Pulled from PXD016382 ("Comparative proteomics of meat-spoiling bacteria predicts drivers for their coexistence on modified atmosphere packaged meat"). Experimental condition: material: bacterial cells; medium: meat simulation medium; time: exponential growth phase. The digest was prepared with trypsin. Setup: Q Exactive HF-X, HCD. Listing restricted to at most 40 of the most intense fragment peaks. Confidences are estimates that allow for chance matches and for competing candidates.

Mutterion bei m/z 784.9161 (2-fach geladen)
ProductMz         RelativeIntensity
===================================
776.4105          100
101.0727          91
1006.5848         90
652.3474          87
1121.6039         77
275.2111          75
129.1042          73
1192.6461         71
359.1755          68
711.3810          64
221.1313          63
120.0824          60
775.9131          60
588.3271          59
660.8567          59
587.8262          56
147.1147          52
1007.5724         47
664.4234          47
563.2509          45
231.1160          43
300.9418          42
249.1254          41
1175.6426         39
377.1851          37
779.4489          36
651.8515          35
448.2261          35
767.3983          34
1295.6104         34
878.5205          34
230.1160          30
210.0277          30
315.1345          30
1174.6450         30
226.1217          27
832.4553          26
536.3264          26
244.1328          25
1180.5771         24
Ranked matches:
1. FTQADGAVDKFNKK	99%
Modifications: none | Elemental formula: C70H109N19O22 | Theoretical neutral mass: 1567.7995 Da | Mass error: +11.6 ppm | Intensity explained: 88% | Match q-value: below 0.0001 | Residues the ladder does not order: G6-A7
Fragment matches: y1 147.1147; y2 275.2111; y4 536.3264; y5 664.4234; y6 779.4489; y7 878.5205; y9 1006.5848; y10 1121.6039; y11 1192.6461; y12++ 660.8567; y13++ 711.3810; b2 249.1254; b3 377.1851; b4 448.2261; b5 563.2509; b11 1180.5771; y1-H2O 129.1042; y11-H2O 1174.6450; y11-H2O++ 587.8262; y12-H2O++ 651.8515; y12-NH3++ 652.3474; b2-H2O 231.1160; b3-H2O 359.1755; a2 221.1313; precursor-H2O++ 775.9131; precursor-NH3++ 776.4105; int. TQ 230.1160; int. DK 244.1328; int. QAD 315.1345; Q immonium 101.0727; F immonium 120.0824; y11-H2O++ 13C 588.3271; y11-H2O 13C 1175.6426